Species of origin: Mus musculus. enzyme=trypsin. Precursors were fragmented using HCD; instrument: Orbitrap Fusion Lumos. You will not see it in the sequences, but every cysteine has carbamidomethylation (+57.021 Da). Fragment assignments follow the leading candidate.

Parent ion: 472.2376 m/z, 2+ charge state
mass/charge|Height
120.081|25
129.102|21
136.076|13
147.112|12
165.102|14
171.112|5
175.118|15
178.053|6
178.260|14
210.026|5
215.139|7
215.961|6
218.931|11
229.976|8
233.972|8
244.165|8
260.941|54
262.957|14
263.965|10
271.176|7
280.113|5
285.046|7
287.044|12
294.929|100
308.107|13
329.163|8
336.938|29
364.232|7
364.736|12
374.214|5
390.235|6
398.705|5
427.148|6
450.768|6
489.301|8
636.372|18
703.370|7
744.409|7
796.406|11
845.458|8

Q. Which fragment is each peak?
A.
y(1) 147.11
y(3) 390.24
y(4) 489.30
y(5) 636.37
y(6) 796.41
y(6)²⁺ 398.71
b(2) 308.11
y(1)-H2O 129.10
a(2) 280.11
imm(F) 120.08

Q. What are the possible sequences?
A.
1) FCFVKDK (very high)

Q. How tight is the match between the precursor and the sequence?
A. The calculated m/z equals 472.2389; accordingly, the error equals -2.8 ppm.

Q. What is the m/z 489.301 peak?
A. The peak at m/z 489.301 is assigned to y(4), which represents the last 4 residues (VKDK), charge 1+.

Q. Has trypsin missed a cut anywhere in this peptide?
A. 1 altogether: after K5.

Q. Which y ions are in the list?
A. y1, y3, y4, y5 and y6.